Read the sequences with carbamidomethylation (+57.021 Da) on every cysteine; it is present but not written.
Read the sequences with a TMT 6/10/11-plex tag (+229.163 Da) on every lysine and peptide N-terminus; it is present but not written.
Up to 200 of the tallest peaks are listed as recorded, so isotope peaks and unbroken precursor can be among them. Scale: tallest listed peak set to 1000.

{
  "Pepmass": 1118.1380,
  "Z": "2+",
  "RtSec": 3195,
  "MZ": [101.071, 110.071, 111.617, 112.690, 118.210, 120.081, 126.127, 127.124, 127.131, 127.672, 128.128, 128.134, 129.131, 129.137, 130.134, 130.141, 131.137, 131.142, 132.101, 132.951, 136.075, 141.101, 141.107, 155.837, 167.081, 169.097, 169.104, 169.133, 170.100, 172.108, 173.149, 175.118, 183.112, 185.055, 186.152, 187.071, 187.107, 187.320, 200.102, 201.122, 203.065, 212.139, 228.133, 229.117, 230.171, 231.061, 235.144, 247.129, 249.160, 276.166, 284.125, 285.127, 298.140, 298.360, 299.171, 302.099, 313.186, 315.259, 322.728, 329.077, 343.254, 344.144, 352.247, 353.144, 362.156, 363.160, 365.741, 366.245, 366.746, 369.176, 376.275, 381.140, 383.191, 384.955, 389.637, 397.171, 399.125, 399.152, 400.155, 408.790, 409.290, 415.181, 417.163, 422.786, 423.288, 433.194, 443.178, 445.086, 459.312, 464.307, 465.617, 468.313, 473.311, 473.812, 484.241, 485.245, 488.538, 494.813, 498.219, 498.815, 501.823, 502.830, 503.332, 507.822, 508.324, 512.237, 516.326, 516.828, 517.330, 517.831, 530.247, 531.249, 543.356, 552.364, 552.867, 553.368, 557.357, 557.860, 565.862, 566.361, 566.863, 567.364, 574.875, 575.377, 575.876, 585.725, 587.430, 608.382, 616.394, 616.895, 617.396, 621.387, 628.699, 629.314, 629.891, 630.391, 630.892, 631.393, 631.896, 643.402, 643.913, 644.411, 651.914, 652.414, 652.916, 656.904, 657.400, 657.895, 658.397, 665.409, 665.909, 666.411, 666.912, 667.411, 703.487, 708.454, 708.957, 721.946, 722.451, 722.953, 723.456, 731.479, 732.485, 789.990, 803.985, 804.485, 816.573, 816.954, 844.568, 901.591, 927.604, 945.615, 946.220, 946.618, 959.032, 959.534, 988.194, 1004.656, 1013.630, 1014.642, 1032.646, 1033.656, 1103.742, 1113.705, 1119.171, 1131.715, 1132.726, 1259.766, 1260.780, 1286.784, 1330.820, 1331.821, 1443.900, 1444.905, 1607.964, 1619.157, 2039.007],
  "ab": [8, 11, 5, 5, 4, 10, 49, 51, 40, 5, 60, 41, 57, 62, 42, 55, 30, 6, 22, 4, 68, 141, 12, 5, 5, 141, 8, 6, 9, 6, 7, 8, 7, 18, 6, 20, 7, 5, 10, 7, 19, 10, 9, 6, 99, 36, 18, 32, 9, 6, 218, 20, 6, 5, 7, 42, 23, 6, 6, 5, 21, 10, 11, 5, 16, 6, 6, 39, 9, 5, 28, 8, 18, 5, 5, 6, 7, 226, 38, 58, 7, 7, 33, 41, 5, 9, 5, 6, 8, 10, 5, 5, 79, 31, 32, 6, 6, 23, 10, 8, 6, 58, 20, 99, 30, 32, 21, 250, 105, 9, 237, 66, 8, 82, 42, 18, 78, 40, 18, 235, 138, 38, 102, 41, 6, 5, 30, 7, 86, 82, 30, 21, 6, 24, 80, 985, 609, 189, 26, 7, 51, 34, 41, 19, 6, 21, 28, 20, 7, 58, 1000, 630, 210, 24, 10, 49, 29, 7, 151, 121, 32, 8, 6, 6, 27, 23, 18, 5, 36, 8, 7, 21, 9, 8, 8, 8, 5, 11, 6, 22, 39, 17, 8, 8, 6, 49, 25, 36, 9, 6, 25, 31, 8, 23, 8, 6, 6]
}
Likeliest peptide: KGSITSVQAIYVPADDL - 99%
PTMs: only the fixed ones
Chemical formula: C95[13C]8H169N21[15N]2O31
Calculated mass: 2234.2564 Da
Precursor mass error: +2.3 ppm
Matched intensity: 70%
Measured neutral mass: 2234.261 Da
Identified fragments:
b9 2+ 665.91
b8 2+ 630.39
b9 2+ 13C 666.41
b8 2+ 13C 630.89
y5 530.25
internal PADD 399.15
internal PAD 284.13
b9 2+ 13C2 666.91
b8 2+ 13C2 631.39
b10 2+ 722.45
internal PA 169.10
internal PA-CO 141.10
b10 2+ 13C 722.95
whole tag 230.17
imm(Y) 136.08
y5 13C 531.25
reporter 129.14
reporter 128.13
reporter 129.13
reporter 130.14
reporter 127.12
reporter 126.13
b7 1131.72
reporter 130.13
internal ADD 302.10
reporter 128.13
reporter 127.13
b6 1032.65
internal PADD 13C 400.16
b8 1259.77
b4 844.57
internal DD 231.06
b10 2+ 13C2 723.46
y5-H2O 512.24
y2 247.13
b9 13C 1331.82
b1 587.43
reporter 131.14
b9-NH3 2+ 657.40
b11 2+ 803.99
b8 2+ 13C3 631.90
b9 1330.82
b7 13C 1132.73
b9 2+ 13C3 667.41
y6 629.31
b11 2+ 13C 804.49
internal QAI 313.19
y1 132.10
b6-H2O 1014.64
b5 945.62
b9-H2O 2+ 656.90
b8-H2O 2+ 621.39
internal PAD 13C 285.13
internal AD 187.07
internal DD-CO 203.07
a4 816.57
internal VPAD 383.19
b6 13C 1033.66
y3 362.16
a6 1004.66
y3-H2O 344.14
internal QA 200.10
a3 703.49
b8 13C 1260.78
y4 433.19
internal PA 13C 170.10
internal VQ 228.13
b3 731.48
imm(Q) 101.07
b7-H2O 1113.71
b5 13C 946.62
b10 1443.90
internal SI-H2O 183.11
internal SI 201.12
y4-H2O 415.18
internal VQA 299.17
b5-H2O 927.60
internal SV 187.11
b3 13C 732.49
reporter 131.14
y2-H2O 229.12
internal QA-CO 172.11
y3 13C 363.16

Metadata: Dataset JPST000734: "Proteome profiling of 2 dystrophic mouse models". Biological source: Mus musculus. Protease: trypsin. Acquisition details: instrument Q Exactive, fragmentation HCD.